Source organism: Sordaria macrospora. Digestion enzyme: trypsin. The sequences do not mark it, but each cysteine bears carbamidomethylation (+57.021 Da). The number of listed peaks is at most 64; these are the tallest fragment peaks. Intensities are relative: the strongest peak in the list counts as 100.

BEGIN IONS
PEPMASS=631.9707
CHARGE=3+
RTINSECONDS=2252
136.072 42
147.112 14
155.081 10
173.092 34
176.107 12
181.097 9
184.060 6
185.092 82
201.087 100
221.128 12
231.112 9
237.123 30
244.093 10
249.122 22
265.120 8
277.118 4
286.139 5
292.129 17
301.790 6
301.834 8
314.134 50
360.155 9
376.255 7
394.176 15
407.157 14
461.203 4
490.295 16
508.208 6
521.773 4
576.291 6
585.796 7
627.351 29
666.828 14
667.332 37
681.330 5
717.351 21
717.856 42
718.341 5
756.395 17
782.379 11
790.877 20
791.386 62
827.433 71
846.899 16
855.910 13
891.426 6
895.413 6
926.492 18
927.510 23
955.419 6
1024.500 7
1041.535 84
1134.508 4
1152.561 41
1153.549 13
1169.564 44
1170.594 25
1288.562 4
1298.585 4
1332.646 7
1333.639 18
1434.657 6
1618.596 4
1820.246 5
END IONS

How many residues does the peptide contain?
Number of residues: 16.

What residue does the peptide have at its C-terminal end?
K = lysine.

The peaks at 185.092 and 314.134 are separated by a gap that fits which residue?
Difference 129.042, in line with glutamate (E) (residue mass 129.043).

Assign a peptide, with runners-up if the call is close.
* (ac)-AAEFTYQDVAEHNTKK [almost certain]

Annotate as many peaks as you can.
y1 147.112
y3 376.255
y4 490.295
y5 627.351
y6 756.395
y7 827.433
y8 926.492
y9 1041.535
y11 1332.646
y11++ 666.828
y12++ 717.351
y13++ 790.877
b2 185.092
b3 314.134
b4 461.203
y9-NH3 1024.500
y10-NH3 1152.561
y10-H2O++ 576.291
y13-NH3++ 782.379
y14-NH3++ 846.899
a3 286.139
internal-AE-CO 173.092
internal-AE 201.087
internal-FT-CO 221.128
internal-FT-H2O 231.112
internal-QD 244.093
internal-FT 249.122
internal-EF 277.118
internal-YQ 292.129
internal-YQD 407.157

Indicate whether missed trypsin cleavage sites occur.
Yes; the enzyme missed 1, after K15.